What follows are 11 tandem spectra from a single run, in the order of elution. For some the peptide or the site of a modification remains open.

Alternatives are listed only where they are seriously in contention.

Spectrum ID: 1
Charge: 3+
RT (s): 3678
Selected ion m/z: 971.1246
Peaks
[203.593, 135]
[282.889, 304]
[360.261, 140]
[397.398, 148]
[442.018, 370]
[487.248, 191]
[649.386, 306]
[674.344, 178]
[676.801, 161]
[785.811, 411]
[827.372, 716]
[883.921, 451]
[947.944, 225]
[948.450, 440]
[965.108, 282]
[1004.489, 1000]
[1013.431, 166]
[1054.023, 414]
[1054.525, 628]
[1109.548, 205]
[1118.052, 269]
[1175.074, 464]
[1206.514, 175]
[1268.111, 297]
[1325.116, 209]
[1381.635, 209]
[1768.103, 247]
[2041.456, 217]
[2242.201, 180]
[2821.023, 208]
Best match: SSSDGQNQVLQIGRPHSTDNDEELQR picked at isotope +1 (85%); other (15%)
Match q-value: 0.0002
Taxon: Sparus aurata
Neutral mass: 2910.352 Da (M+1 peak)
Annotated peaks: 674.344 -> y(5), 1206.514 -> y(10), 827.372 -> y(14)^2, 883.921 -> y(15)^2, 947.944 -> y(16)^2, 1054.023 -> y(18)^2, 1118.052 -> y(19)^2, 1175.074 -> y(20)^2, 1325.116 -> y(23)^2, 1109.548 -> y(19)-17^2, 965.108 -> parent-17^3, 948.450 -> y(16)^2 M+1, 1054.525 -> y(18)^2 M+1

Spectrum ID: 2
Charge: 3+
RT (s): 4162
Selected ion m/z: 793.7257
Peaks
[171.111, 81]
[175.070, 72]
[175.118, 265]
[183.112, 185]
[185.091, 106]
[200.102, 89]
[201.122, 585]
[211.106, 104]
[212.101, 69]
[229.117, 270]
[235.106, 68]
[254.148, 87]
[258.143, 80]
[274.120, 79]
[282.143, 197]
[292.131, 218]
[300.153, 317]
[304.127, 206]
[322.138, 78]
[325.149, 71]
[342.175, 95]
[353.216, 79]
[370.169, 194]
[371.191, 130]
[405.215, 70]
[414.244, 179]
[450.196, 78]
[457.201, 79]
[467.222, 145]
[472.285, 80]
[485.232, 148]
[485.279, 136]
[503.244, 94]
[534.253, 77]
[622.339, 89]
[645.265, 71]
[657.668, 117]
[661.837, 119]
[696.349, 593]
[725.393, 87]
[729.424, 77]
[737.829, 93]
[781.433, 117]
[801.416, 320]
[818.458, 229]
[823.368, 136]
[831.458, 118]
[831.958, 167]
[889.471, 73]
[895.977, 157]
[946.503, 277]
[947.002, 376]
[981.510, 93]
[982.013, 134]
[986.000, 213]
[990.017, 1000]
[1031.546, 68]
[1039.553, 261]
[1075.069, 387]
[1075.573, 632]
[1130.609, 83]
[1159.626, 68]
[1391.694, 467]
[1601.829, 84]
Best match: SSFSPSANPLPNSTSSPVHAPAAR (90%)
Precursor mass error: -2.6 ppm
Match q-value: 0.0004
Taxon: Sparus aurata
Neutral mass: 2378.155 Da
Annotated peaks: 175.118 -> y(1), 414.244 -> y(4), 485.279 -> y(5), 622.339 -> y(6), 818.458 -> y(8), 1391.694 -> y(14), 696.349 -> y(14)^2, 1601.829 -> y(16), 801.416 -> y(16)^2, 986.000 -> y(20)^2, 175.070 -> b(2), 322.138 -> b(3), 304.127 -> b(3)-18, 370.169 -> PSAN internal, 371.191 -> SSPV internal, 467.222 -> PSANP internal

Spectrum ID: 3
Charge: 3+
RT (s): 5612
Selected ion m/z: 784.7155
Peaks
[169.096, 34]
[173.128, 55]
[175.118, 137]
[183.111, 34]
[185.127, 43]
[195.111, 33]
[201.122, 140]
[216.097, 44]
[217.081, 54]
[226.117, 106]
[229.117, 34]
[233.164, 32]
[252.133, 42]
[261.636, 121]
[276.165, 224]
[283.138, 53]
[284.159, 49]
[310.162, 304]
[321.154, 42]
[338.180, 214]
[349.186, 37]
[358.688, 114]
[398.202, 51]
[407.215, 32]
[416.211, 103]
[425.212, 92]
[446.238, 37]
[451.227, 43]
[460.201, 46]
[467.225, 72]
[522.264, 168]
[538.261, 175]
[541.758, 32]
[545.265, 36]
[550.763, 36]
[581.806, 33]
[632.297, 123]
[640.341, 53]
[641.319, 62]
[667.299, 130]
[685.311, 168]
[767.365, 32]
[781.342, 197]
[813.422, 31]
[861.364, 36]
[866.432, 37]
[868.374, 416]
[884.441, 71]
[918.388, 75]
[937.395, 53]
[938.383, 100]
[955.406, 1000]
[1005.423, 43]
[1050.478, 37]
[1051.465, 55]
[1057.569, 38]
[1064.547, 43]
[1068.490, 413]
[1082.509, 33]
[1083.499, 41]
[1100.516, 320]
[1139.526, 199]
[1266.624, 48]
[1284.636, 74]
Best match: SLHSPPPGQQGFSHLQSEYQK (35%); other (65%)
Neutral mass: 2351.125 Da
Annotated peaks: 201.122 -> b(2), 338.180 -> b(3), 425.212 -> b(4), 522.264 -> b(5), 261.636 -> b(5)^2, 310.162 -> b(6)^2, 358.688 -> b(7)^2, 451.227 -> b(9)^2, 183.111 -> b(2)-18, 173.128 -> a(2), 252.133 -> PPG internal, 283.138 -> PGQ internal, 349.186 -> PPPG internal

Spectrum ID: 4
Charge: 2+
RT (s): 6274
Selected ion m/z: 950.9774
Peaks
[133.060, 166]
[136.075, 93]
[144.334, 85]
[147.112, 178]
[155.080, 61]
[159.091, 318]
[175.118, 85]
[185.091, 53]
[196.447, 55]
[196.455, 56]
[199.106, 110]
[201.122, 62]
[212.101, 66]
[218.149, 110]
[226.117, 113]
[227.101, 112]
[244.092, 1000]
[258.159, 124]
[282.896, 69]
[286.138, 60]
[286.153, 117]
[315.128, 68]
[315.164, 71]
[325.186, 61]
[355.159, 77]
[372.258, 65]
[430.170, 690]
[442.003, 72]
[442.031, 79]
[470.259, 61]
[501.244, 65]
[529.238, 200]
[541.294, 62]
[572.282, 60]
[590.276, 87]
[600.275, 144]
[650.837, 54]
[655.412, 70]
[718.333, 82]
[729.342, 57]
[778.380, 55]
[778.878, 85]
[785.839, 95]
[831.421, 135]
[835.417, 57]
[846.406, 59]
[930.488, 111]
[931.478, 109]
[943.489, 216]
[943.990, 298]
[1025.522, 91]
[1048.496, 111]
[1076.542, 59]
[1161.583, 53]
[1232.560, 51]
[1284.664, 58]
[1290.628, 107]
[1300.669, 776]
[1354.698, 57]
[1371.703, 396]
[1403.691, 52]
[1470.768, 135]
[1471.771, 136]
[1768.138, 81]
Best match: DQWVAPSSVVLQDEGAAK picked at isotope +1 (99%)
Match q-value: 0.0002
Taxon: Sparus aurata
Neutral mass: 1899.940 Da (M+1 peak)
Annotated peaks: 147.112 -> y(1), 218.149 -> y(2), 590.276 -> y(6), 718.333 -> y(7), 831.421 -> y(8), 930.488 -> y(9), 1300.669 -> y(13), 650.837 -> y(13)^2, 1371.703 -> y(14), 1470.768 -> y(15), 244.092 -> b(2), 430.170 -> b(3), 529.238 -> b(4), 600.275 -> b(5), 201.122 -> y(2)-17, 501.244 -> a(4), 572.282 -> a(5), 185.091 -> PS internal, 258.159 -> WV-28 internal, 286.153 -> WV internal, 470.259 -> PSSVV internal, 159.091 -> imm W, 1471.771 -> y(15) M+1

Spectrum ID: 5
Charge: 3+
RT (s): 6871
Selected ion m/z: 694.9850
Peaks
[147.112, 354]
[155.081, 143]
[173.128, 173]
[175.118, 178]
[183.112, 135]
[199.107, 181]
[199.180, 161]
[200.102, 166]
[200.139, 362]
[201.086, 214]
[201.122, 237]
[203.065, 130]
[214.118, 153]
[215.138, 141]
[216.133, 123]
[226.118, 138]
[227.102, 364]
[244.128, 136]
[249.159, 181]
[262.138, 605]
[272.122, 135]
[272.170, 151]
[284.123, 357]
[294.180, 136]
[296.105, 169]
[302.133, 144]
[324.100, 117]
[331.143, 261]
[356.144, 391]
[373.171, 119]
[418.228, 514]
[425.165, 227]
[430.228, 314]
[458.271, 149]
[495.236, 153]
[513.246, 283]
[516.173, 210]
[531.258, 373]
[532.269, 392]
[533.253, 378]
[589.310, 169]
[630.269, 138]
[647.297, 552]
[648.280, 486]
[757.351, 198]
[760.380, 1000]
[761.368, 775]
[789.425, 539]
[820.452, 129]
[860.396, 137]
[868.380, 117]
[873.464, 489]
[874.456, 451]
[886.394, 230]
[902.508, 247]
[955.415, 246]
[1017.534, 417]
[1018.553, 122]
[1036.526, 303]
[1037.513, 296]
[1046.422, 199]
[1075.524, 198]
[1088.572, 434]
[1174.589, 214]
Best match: QAMLSPEEC[Carbamidomethyl]YILDN[Deamidated]GVDK (70%); QAMLSPEEC[Carbamidomethyl]YILDNGVDK picked at isotope +1 (15%); other (15%)
The extra dalton could be deamidation or an isotope peak.
Taxon: Sparus aurata
Neutral mass: 2081.933 Da
Annotated peaks (best match): 147.112 -> y(1), 262.138 -> y(2), 418.228 -> y(4), 533.253 -> y(5), 648.280 -> y(6), 761.368 -> y(7), 874.456 -> y(8), 1037.513 -> y(9), 200.102 -> b(2), 331.143 -> b(3), 531.258 -> b(5), 757.351 -> b(7), 886.394 -> b(8), 1046.422 -> b(9), 244.128 -> y(2)-18, 630.269 -> y(6)-18, 513.246 -> b(5)-18, 868.380 -> b(8)-18, 272.122 -> N[Deamidated]GV internal, 356.144 -> PEE internal, 516.173 -> PEEC[Carbamidomethyl] internal

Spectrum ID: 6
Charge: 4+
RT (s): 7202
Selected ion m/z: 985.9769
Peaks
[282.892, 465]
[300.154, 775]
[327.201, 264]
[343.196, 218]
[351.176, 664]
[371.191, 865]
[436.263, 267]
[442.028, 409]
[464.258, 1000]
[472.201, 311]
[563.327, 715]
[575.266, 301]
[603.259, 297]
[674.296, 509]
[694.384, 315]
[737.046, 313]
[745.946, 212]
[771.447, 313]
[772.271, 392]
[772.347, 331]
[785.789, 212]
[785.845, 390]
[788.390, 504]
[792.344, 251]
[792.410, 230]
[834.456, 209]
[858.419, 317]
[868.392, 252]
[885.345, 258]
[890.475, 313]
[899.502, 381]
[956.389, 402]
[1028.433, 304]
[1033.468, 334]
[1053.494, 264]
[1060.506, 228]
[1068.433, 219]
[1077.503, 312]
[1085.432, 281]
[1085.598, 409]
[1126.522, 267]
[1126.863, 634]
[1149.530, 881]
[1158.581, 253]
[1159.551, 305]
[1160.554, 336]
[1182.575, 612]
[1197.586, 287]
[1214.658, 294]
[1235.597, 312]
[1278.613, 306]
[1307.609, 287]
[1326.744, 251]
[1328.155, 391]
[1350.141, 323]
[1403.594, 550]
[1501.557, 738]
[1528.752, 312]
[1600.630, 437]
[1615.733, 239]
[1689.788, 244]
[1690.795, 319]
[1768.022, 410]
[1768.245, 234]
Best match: VHNLVFSSSATVYGDPQ[Deamidated]RLPIDEQHPVGGC[Carbamidomethyl]TNPYGK (70%); VHNLVFSSSATVYGDPQRLPIDEQ[Deamidated]HPVGGC[Carbamidomethyl]TNPYGK (10%); other (20%)
The fragments leave the site open.
Neutral mass: 3939.878 Da
Annotated peaks (best match): 1149.530 -> y(11), 575.266 -> y(11)^2, 772.347 -> y(14)^2, 1182.575 -> y(21)^2, 1350.141 -> y(24)^2, 1689.788 -> y(31)^2, 1126.863 -> y(31)^3, 1197.586 -> y(33)^3, 1235.597 -> y(34)^3, 351.176 -> b(3), 464.258 -> b(4), 563.327 -> b(5), 1328.155 -> b(24)^2, 1060.506 -> y(19)-18^2, 436.263 -> a(4), 327.201 -> NLV internal

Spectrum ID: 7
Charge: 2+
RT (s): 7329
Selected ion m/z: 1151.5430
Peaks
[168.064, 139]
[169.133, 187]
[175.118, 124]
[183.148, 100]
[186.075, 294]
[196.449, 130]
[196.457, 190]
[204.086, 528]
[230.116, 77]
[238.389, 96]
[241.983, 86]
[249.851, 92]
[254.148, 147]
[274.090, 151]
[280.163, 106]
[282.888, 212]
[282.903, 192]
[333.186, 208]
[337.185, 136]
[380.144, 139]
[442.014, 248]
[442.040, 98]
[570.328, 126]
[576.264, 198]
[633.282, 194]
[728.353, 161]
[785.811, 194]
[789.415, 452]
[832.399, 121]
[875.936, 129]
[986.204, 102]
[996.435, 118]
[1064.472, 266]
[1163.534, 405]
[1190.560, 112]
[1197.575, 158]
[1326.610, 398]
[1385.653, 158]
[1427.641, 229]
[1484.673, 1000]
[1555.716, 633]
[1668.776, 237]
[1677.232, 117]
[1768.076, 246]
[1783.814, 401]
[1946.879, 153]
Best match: GPVTYDLAGTYVC[Carbamidomethyl]DATNGIGTR picked at isotope +1 (99%)
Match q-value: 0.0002
Taxon: Sparus aurata
Neutral mass: 2301.071 Da (M+1 peak)
Annotated peaks: 175.118 -> y(1), 333.186 -> y(3), 789.415 -> y(8), 1064.472 -> y(10), 1163.534 -> y(11), 1326.610 -> y(12), 1427.641 -> y(13), 1484.673 -> y(14), 1555.716 -> y(15), 1668.776 -> y(16), 1783.814 -> y(17), 1946.879 -> y(18), 254.148 -> b(3), 633.282 -> b(6), 337.185 -> b(4)-18, 728.353 -> b(7)-18, 380.144 -> TYD internal, 576.264 -> PVTYD internal

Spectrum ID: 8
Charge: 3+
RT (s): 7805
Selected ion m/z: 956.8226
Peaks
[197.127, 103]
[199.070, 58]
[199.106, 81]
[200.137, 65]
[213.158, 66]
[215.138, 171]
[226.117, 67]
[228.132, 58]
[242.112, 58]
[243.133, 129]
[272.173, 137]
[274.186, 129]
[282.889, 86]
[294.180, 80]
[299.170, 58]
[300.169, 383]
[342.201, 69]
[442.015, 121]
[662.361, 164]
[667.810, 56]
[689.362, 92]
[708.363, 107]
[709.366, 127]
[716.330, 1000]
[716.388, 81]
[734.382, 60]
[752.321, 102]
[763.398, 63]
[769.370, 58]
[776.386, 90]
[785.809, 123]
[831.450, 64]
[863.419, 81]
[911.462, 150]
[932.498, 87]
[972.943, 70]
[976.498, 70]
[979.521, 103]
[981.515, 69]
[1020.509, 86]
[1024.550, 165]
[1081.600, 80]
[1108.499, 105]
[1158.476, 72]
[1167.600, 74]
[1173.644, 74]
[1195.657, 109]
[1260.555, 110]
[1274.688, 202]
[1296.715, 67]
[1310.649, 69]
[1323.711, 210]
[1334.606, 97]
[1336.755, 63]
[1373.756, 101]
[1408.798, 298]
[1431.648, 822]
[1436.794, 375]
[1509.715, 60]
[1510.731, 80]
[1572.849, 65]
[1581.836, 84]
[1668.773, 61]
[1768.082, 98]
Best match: LWITTRPAAANQIPPEC[Carbamidomethyl]VDMVTEVR picked at isotope +1 (90%)
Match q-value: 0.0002
Neutral mass: 2867.446 Da (M+1 peak)
Annotated peaks: 274.186 -> y(2), 734.382 -> y(6), 1108.499 -> y(9), 1334.606 -> y(11), 667.810 -> y(11)^2, 1431.648 -> y(12), 716.330 -> y(12)^2, 300.169 -> b(2), 1081.600 -> b(10), 1195.657 -> b(11), 1323.711 -> b(12), 662.361 -> b(12)^2, 1436.794 -> b(13), 272.173 -> a(2), 1408.798 -> a(13), 197.127 -> IT-18 internal, 215.138 -> IT internal

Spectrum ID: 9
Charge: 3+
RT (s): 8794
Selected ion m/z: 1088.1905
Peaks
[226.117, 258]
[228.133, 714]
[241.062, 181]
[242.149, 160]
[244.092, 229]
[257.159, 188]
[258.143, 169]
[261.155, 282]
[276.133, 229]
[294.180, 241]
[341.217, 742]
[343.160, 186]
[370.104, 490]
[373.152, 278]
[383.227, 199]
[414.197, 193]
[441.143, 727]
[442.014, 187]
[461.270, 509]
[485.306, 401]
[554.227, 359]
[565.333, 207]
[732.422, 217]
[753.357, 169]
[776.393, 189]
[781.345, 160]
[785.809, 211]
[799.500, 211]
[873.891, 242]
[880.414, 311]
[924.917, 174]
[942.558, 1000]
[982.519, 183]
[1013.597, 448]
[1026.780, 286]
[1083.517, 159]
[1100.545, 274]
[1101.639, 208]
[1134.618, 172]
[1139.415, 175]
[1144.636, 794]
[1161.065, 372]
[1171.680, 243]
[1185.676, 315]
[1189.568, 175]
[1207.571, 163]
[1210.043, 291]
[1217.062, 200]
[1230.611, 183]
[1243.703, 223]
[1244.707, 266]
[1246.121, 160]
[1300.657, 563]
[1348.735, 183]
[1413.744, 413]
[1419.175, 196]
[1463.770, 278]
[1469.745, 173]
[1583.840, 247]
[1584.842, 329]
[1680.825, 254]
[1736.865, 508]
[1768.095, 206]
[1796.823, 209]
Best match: AGGVEFGYVGFGGGMGGGM[Oxidation]ANEVMAPITAVTVNK picked at isotope +1 (45%); AGGVEFGYVGFGGGM[Oxidation]GGGMANEVMAPITAVTVNK picked at isotope +1 (40%)
The fragments leave the site open.
Taxon: Sparus aurata
Neutral mass: 3261.550 Da (M+1 peak)
Annotated peaks (best match): 261.155 -> y(2), 461.270 -> y(4), 732.422 -> y(7), 942.558 -> y(9), 1013.597 -> y(10), 1144.636 -> y(11), 1243.703 -> y(12), 414.197 -> b(5), 781.345 -> b(8), 880.414 -> b(9), 753.357 -> a(8), 343.160 -> NEV internal, 383.227 -> APIT internal, 1244.707 -> y(12) M+1

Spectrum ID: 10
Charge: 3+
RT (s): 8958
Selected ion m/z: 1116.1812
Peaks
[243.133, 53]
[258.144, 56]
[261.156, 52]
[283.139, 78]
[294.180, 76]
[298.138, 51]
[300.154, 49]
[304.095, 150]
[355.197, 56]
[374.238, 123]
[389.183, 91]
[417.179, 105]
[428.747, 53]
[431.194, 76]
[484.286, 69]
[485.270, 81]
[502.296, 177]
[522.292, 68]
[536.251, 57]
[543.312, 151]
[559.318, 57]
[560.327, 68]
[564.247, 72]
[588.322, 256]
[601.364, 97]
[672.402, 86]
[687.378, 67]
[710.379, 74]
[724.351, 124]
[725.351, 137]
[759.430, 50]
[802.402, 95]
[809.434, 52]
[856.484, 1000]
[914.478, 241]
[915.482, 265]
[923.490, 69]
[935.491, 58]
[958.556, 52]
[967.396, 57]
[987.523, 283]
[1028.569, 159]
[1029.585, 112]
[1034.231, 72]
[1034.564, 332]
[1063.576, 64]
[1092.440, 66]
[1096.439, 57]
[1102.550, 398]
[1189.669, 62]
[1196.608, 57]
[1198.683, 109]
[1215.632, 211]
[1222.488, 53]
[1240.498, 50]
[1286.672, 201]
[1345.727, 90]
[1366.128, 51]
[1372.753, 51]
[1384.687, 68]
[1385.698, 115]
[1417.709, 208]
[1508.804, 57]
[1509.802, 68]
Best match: GMDIFSGQMEGSM[Oxidation]GNLSGIMALDMPSAVQNLK picked at isotope +1 (90%); GMDIFSGQMEGSMGNLSGIM[Oxidation]ALDMPSAVQNLK picked at isotope +1 (5%)
The fragments leave the site open.
Taxon: Sparus aurata
Neutral mass: 3345.522 Da (M+1 peak)
Annotated peaks (best match): 374.238 -> y(3), 502.296 -> y(4), 601.364 -> y(5), 672.402 -> y(6), 759.430 -> y(7), 856.484 -> y(8), 428.747 -> y(8)^2, 987.523 -> y(9), 1102.550 -> y(10), 1215.632 -> y(11), 1286.672 -> y(12), 1417.709 -> y(13), 304.095 -> b(3), 417.179 -> b(4), 564.247 -> b(5), 967.396 -> b(9), 1096.439 -> b(10), 1240.498 -> b(12), 484.286 -> y(4)-18, 485.270 -> y(4)-17, 1222.488 -> b(12)-18, 389.183 -> a(4), 536.251 -> a(5), 258.144 -> LSG internal, 261.156 -> IF internal, 300.154 -> ALD internal, 355.197 -> PSAV internal, 431.194 -> MALD internal

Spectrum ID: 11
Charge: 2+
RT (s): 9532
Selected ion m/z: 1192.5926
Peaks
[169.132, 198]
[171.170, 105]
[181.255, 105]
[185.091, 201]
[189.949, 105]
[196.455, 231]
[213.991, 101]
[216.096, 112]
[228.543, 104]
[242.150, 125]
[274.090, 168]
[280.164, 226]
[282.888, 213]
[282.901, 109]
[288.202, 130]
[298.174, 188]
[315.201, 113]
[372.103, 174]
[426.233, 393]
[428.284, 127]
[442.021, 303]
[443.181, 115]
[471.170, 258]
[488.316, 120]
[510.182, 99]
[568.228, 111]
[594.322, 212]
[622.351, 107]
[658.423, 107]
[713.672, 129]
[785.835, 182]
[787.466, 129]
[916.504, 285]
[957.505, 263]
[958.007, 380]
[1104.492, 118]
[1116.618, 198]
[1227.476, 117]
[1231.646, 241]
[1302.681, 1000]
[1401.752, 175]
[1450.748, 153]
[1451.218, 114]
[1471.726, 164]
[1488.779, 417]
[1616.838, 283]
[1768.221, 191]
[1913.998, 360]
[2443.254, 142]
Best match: C[Pyro-carbamidomethyl]MPVPSIQSVADTVEEVASLLR (70%); other (30%)
Neutral mass: 2383.171 Da
Annotated peaks: 288.202 -> y(2), 488.316 -> y(4), 658.423 -> y(6), 787.466 -> y(7), 916.504 -> y(8), 1116.618 -> y(10), 1231.646 -> y(11), 1302.681 -> y(12), 1401.752 -> y(13), 1488.779 -> y(14), 1616.838 -> y(15), 1913.998 -> y(18), 957.505 -> y(18)^2, 372.103 -> b(3), 471.170 -> b(4), 568.228 -> b(5), 185.091 -> PS internal, 216.096 -> QS internal, 242.150 -> IQ internal, 280.164 -> PSI-18 internal, 298.174 -> PSI internal, 426.233 -> PSIQ internal, 622.351 -> PVPSIQ internal, 958.007 -> y(18)^2 M+1

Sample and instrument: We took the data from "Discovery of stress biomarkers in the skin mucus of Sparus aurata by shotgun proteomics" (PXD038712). The sample was obtained from Sparus aurata. The sample: material: skin mucus; treatment: repeated net-handling. Cleavage enzyme: trypsin. MS instrument: Q Exactive.